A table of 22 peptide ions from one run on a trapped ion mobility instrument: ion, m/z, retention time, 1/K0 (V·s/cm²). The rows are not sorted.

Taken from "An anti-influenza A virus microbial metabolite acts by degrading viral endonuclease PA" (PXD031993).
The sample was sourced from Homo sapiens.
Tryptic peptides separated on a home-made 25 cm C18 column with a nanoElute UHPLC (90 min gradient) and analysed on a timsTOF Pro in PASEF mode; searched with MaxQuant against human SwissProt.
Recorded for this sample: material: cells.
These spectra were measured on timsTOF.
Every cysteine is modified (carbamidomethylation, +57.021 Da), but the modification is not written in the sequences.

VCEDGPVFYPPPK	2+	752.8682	40.1	1.012
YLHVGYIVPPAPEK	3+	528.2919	45.3	0.828
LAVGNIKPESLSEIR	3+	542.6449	45.4	0.850
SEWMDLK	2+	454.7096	37.9	0.795
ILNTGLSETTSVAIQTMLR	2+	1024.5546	79.1	1.219
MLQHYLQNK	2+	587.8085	15.4	0.925
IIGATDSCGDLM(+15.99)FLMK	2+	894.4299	65.6	1.127
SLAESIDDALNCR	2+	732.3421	55.0	1.009
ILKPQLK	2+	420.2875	14.3	0.839
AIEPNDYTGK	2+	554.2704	15.6	0.872
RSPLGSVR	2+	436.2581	9.1	0.818
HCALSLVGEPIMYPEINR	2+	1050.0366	63.2	1.224
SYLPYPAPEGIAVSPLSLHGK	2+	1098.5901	66.4	1.260
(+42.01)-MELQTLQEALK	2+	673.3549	81.8	1.011
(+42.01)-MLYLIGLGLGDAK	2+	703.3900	89.2	1.003
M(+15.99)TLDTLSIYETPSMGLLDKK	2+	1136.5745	66.6	1.346
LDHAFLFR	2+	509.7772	40.6	0.877
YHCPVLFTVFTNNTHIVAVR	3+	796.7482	65.9	1.046
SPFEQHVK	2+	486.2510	9.2	0.835
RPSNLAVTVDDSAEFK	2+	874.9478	34.8	1.109
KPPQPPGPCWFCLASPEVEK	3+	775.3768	61.2	0.963
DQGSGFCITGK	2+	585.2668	26.8	0.896